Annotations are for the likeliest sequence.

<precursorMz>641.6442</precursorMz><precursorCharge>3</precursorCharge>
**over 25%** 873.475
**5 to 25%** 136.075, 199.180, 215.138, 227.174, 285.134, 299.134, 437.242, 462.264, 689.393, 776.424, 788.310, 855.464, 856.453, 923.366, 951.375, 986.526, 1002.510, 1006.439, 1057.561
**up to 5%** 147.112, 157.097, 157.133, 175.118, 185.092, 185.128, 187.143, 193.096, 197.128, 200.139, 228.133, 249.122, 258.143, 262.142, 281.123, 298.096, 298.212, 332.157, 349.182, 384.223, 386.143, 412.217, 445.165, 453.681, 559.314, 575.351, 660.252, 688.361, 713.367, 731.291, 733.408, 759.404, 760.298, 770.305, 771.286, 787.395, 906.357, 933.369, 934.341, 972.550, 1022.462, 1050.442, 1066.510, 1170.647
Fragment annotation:
175.118,y1 +R
349.182,y3 +SS
462.264,y4 +L
575.351,y5 +I
689.393,y6 +N
776.424,y7 +S
873.475,y8 +P
437.242,y8 2+
972.550,y9 +V
285.134,b2 +FH
445.165,b3 +C[Carbamidomethyl]
660.252,b5 +TN
731.291,b6 +A
788.310,b7 +G
951.375,b8 +Y
1050.442,b9 +V
332.157,y3-NH3
759.404,y7-NH3
855.464,y8-H2O
856.453,y8-NH3
770.305,b7-H2O
771.286,b7-NH3
386.143,b7-NH3 2+
933.369,b8-H2O
934.341,b8-NH3
157.097,int(PS-CO)
185.092,int(PS)
197.128,int(VP)
200.139,int(NI-CO)
228.133,int(NI)
281.123,int(PSN-H2O)
298.096,int(HC[Carbamidomethyl])
299.134,int(PSN)
412.217,int(PSNI)
136.075,Imm-Y
Best hit: FHC[Carbamidomethyl]TNAGYVPSNILSSR [99%]
Mods: carbamidomethylation on C3 | Elemental formula: C83H127N25O26S | Calculated mass: 1921.9105 Da | Matched intensity: 74% | Bonds covered: 13 of 16 | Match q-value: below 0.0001 | Precursor neutral mass: 1921.911 Da | Order not fixed by the main ion series: F1-H2, T4-N5
Probable co-eluting peptide: ILALNAENNALK, charge 2, m/z 642.37; its peaks: y1 147.112, b2 227.174, b3 298.212, y5 559.314, y6 688.361, y9 986.526, y10 1057.561, y11 1170.647

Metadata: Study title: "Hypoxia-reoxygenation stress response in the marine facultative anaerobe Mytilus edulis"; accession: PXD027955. The biological material was derived from Mytilus edulis. The sample: material: digestive gland mitochondria; extract: phosphoprotein enrichment; treatment: hypoxia-reoxygenation (10 min anoxia, 15 min reoxygenation). Proteins were proteolysed with trypsin. Data acquired on Q Exactive.